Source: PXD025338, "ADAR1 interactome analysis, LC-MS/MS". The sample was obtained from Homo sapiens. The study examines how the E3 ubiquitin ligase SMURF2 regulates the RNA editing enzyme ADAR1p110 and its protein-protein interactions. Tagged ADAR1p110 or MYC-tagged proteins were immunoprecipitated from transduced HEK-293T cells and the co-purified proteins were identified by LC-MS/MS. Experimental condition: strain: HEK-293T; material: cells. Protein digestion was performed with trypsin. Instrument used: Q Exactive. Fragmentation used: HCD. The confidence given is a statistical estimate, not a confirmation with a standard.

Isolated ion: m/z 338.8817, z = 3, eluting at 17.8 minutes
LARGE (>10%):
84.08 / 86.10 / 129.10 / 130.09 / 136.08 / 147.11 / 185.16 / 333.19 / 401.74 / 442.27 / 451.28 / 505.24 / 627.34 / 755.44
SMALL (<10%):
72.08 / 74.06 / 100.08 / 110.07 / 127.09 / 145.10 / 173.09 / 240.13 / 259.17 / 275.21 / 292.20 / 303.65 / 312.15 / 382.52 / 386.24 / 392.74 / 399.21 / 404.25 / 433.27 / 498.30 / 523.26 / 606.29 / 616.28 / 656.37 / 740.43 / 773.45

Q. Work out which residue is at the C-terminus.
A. Lysine, K.

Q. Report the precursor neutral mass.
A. First m/z − 1.00728, then × 3: 1013.623 Da.

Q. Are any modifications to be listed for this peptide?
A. No, none to report.

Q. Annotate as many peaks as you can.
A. 147.11 (y1 +K) | 74.06 (y1 2+) | 275.21 (y2 +K) | 404.25 (y3 +E) | 259.17 (y4 2+ +L) | 401.74 (y6 2+ +RE) | 451.28 (y7 2+ +V) | 498.30 (b4) | 740.43 (b6 +LE) | 129.10 (y1-H2O) | 130.09 (y1-NH3) | 386.24 (y3-H2O) | 392.74 (y6-H2O 2+) | 442.27 (y7-H2O 2+) | 185.16 (a2) | 72.08 (imm V) | 84.08 (imm K-NH3) | 86.10 (imm L/I)

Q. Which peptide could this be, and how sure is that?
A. LVRELEKK [confident]

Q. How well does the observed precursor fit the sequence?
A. theoretical_mz=338.8817; error=-0.1 ppm.

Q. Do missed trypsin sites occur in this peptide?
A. 2 (after R3 and K7).